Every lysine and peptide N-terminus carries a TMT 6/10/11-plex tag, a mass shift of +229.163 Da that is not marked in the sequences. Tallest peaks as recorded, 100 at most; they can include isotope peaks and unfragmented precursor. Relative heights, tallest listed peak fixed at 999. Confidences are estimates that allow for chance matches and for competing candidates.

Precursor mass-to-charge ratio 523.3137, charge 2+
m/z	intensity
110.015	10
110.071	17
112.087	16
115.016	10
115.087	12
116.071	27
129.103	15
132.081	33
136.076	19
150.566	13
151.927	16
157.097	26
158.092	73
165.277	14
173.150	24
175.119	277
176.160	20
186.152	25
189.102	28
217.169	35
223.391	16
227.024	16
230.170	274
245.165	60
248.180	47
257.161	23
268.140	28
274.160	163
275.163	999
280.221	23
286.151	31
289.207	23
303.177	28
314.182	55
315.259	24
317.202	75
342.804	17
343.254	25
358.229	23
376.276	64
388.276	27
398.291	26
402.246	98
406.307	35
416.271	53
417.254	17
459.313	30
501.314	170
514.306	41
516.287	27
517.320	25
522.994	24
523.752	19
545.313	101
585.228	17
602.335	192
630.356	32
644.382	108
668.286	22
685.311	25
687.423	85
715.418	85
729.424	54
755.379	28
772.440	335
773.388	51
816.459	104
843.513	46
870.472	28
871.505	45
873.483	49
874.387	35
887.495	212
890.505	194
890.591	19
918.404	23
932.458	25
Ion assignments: b6 = 772.440, y1 = 175.119, cleaved tag = 230.170, b4 = 602.335, y5 = 501.314, b3 = 545.313, a5 = 687.423, b5 = 715.418, b1 = 317.202, y1-NH3 = 158.092, y3-NH3 = 314.182, y7 = 729.424, b2 = 416.271, a7 = 843.513, b7 = 871.505, precursor-H2O²⁺ = 514.306, y6 = 630.356, a2 = 388.276, a3 = 517.320, a1 = 289.207, y2-NH3 = 257.161, Imm-R-NH3 = 112.087
Proposed peptide: SVEGLGVR
Posterior probability: 0.99
Modifications: only the fixed ones
Elemental formula: C42[13C]4H81N12[15N]O14
Calculated mass: 1044.6130 Da
Mass error: -0.2 ppm
Backbone bonds with an ion: 7 of 7
Order taken from the database: none

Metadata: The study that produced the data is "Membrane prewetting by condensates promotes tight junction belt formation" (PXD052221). Species sampled: Canis lupus familiaris. Experimental condition: strain: MDCK-II. Digested with trypsin. Data acquired on Orbitrap Fusion Lumos.